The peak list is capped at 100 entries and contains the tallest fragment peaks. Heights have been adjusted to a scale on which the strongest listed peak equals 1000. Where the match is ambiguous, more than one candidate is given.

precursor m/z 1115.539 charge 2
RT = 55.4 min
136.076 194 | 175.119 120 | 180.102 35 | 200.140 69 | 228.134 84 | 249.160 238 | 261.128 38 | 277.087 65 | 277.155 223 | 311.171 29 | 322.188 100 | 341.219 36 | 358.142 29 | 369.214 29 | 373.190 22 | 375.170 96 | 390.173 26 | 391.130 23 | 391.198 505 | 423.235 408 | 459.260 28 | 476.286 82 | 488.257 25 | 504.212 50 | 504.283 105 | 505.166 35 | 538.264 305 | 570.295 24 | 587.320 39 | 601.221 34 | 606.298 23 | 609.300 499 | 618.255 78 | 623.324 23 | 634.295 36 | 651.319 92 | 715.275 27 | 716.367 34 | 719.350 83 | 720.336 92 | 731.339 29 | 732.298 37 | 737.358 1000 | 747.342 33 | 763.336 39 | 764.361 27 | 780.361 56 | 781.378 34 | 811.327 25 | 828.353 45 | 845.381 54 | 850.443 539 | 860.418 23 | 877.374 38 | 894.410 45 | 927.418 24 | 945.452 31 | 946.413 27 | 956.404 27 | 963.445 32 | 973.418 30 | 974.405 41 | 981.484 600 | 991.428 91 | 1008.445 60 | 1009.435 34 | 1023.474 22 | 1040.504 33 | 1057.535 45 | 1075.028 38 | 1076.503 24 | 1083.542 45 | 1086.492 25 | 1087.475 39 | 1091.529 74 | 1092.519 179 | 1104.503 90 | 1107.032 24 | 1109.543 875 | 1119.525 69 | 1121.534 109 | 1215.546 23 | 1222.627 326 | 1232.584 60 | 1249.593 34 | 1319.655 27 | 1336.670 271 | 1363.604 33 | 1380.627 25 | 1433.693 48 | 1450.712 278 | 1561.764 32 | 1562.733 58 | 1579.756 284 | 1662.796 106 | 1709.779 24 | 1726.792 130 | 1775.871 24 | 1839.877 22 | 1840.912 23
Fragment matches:
  136.076 imm Y
  175.119 y1
  200.140 internal LN-CO
  228.134 internal LN
  249.160 a2
  261.128 internal LM(+15.99)
  277.087 internal M(+15.99)E
  277.155 b2
  322.188 y2
  341.219 internal LNL
  373.190 b3-H2O
  375.170 internal NLM(+15.99)
  390.173 internal LM(+15.99)E
  391.130 internal M(+15.99)EN
  391.198 b3
  423.235 y3
  476.286 a4
  488.257 internal LNLM(+15.99)
  504.212 internal NLM(+15.99)E
  504.283 b4
  538.264 y4
  587.320 b5-CH4SO
  609.300 y5
  623.324 a5
  634.295 b5-NH3
  651.319 b5
  716.367 b6-CH4SO
  719.350 y6-H2O
  720.336 y6-NH3
  737.358 y6
  763.336 b6-NH3
  780.361 b6
  781.378 y13-H2O(2+)
  850.443 y7
  877.374 b7-NH3
  894.410 b7
  981.484 y8
  991.428 b8-NH3
  1008.445 b8
  1057.535 b9-CH4SO
  1083.542 prec-CH4SO(2+)
  1091.529 y9-H2O
  1092.519 y9-NH3
  1104.503 b9-NH3
  1107.032 prec-NH3(2+)
  1109.543 y9
  1121.534 b9
  1222.627 y10
  1249.593 b10
  1319.655 y11-NH3
  1336.670 y11
  1363.604 b11-NH3
  1380.627 b11
  1433.693 y12-NH3
  1450.712 y12
  1562.733 y13-NH3
  1579.756 y13
  1662.796 y14-CH4SO
  1709.779 y14-NH3
  1726.792 y14
  1775.871 y15-CH4SO
  1839.877 y15
First choice: YLNLM(+15.99)ENNIQMIQADTFR
How sure: 99%
Modifications: oxidation on M5
Chemical formula: C96H152N26O31S2
Calculated monoisotopic mass: 2229.0558 Da
Matched intensity: 88%
Cleavages seen: 16 of 17
From protein: Leucine-rich repeat-containing protein 4 (LRRC4, Q9HBW1)
Residues: 79-96
Taxon: Homo sapiens
Residues the ladder does not order: Y1-L2

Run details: Organism(s): Homo sapiens. The protease used was trypsin. The fragmentation method was HCD.